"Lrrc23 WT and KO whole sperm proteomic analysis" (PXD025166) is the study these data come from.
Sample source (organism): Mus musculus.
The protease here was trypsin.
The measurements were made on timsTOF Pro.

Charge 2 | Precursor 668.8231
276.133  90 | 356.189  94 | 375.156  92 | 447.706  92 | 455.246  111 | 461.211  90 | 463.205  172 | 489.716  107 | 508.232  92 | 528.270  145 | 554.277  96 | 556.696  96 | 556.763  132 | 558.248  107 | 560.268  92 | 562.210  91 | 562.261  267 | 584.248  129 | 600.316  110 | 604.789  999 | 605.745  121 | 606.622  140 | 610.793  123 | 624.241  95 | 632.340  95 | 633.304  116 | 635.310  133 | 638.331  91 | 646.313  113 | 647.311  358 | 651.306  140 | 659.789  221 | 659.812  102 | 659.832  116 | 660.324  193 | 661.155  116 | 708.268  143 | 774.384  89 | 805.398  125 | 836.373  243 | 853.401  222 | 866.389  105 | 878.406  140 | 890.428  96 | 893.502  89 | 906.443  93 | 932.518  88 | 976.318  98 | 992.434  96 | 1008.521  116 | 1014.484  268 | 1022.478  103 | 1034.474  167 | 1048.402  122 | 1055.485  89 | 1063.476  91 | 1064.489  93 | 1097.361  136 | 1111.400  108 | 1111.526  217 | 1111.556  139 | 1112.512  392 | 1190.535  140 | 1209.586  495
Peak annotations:
y10++	604.789
p-H2O++	659.812
y8+	1014.484
y9+	1111.526
b10+	1190.535
Proposed peptide: (cam)-APPHELTEEEK
Certainty: very weak
Other possibilities: none in contention